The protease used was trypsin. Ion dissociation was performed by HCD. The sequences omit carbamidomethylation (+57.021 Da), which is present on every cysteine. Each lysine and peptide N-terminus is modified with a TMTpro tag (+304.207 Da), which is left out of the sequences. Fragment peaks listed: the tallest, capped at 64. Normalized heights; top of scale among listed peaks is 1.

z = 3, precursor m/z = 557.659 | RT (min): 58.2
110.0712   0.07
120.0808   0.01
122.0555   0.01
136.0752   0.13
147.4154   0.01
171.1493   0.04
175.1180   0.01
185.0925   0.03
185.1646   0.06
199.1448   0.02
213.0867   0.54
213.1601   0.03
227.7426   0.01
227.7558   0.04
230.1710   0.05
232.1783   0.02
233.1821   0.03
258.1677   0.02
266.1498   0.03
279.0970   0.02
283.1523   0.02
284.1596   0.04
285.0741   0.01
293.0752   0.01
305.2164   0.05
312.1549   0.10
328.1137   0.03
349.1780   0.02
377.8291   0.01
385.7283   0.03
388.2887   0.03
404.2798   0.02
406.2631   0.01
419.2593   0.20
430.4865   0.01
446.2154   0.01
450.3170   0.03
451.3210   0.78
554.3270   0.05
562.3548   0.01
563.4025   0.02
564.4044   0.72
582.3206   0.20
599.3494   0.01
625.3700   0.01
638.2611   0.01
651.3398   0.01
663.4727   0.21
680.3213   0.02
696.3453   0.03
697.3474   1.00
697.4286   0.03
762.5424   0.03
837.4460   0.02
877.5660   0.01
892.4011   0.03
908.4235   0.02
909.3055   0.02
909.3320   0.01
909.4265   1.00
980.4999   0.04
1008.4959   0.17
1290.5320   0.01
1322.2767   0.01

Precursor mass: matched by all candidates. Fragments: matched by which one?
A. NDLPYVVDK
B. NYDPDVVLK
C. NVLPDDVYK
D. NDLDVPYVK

The peptide is NYDPDVVLK (B). Matches among the b and y ions: 2 for A, 10 for B, 2 for C and 2 for D.

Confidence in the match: almost certain
Marked peaks: 136.0752 = immonium Y | 171.1493 = int(VV-CO) | 185.0925 = int(DP-CO) | 185.1646 = int(VL-CO) | 199.1448 = int(VV) | 213.0867 = int(DP) | 213.1601 = int(VL) | 279.0970 = int(YD) | 305.2164 = cleaved tag | 312.1549 = int(PDV) | 328.1137 = int(DPD) | 419.2593 = b1 | 451.3210 = y1 | 554.3270 = a2 | 564.4044 = y2 | 582.3206 = b2 | 663.4727 = y3 | 680.3213 = b3-NH3 | 697.3474 = b3 | 762.5424 = y4 | 877.5660 = y5 | 892.4011 = b5-NH3 | 909.4265 = b5 | 980.4999 = a6 | 1008.4959 = b6